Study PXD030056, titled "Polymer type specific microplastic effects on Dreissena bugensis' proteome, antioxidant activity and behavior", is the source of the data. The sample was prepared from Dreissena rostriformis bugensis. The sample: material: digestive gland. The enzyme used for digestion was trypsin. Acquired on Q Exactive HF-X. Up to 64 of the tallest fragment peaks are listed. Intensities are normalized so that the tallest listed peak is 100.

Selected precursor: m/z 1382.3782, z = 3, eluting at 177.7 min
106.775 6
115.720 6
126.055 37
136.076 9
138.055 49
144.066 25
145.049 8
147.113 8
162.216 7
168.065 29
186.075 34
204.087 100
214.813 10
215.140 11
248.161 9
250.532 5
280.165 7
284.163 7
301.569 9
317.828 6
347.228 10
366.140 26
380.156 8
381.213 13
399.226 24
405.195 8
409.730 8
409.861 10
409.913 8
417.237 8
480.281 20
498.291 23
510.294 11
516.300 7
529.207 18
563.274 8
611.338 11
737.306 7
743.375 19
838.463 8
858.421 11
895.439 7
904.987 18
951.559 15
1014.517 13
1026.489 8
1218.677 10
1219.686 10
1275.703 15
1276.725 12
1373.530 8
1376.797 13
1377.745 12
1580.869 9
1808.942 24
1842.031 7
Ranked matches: {"TLTTVPDM[+15.9949]GEPSLTLYTAMGQIPMGFTGPAVLQVTYVTK": "low, 55%", "TLTTVPDMGEPSLTLYTAM[+15.9949]GQIPMGFTGPAVLQVTYVTK": "very low, 35%"}
From protein: Uncharacterized protein (DPMN_097920, A0A9D4LBC7); Protein positions: 99-137; Neutral mass: 4144.113 Da
Fragment annotation for the first candidate: 1808.942: y17 | 399.226: b4-H2O | 498.291: b5-H2O | 904.987: y17^2+ | 951.559: y8 | 1376.797: y13 | 611.338: y5 | 510.294: y4 | 215.140: b2 | 347.228: y3 | 1580.869: y15 | 248.161: y2 | 136.076: immonium Y | 147.113: y1 | 417.237: b4 | 838.463: y7 | 516.300: b5